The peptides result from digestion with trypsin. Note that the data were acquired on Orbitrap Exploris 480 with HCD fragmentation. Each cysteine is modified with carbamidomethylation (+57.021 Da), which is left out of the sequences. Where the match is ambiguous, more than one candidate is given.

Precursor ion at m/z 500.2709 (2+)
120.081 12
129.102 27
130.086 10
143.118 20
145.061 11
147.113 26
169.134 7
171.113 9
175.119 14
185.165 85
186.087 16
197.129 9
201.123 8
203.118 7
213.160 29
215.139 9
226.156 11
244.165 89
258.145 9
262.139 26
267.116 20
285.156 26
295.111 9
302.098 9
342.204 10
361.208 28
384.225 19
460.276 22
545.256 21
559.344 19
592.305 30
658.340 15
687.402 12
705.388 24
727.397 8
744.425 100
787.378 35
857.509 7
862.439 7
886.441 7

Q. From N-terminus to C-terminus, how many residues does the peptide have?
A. Residues: 9.

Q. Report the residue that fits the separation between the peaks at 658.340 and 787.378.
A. The gap amounts to 129.038; the matching residue is glutamate (E) at residue mass 129.043.

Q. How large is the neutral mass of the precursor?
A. 998.527 Da, calculated as (m/z − 1.00728) × 2.

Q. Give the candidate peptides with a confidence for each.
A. LVEIGEDPK (confidence 99%)

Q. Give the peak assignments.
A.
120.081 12 unassigned
129.102 27 y1-H2O
130.086 10 y1-NH3
143.118 20 unassigned
145.061 11 unassigned
147.113 26 y1
169.134 7 unassigned
171.113 9 unassigned
175.119 14 unassigned
185.165 85 a2
186.087 16 unassigned
197.129 9 unassigned
201.123 8 unassigned
203.118 7 unassigned
213.160 29 b2
215.139 9 unassigned
226.156 11 y2-H2O
244.165 89 y2
258.145 9 unassigned
262.139 26 unassigned
267.116 20 unassigned
285.156 26 unassigned
295.111 9 unassigned
302.098 9 GED internal
342.204 10 b3
361.208 28 unassigned
384.225 19 unassigned
460.276 22 unassigned
545.256 21 y5
559.344 19 unassigned
592.305 30 unassigned
658.340 15 y6
687.402 12 unassigned
705.388 24 unassigned
727.397 8 unassigned
744.425 100 unassigned
787.378 35 y7
857.509 7 unassigned
862.439 7 unassigned
886.441 7 unassigned

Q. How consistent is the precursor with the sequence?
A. Against the calculated m/z of 500.2715, the error is -1.2 ppm.

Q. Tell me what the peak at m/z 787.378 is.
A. The signal at m/z 787.378 corresponds to y7, namely the last 7 residues (EIGEDPK), charge 1+.

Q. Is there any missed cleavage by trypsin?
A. It has none.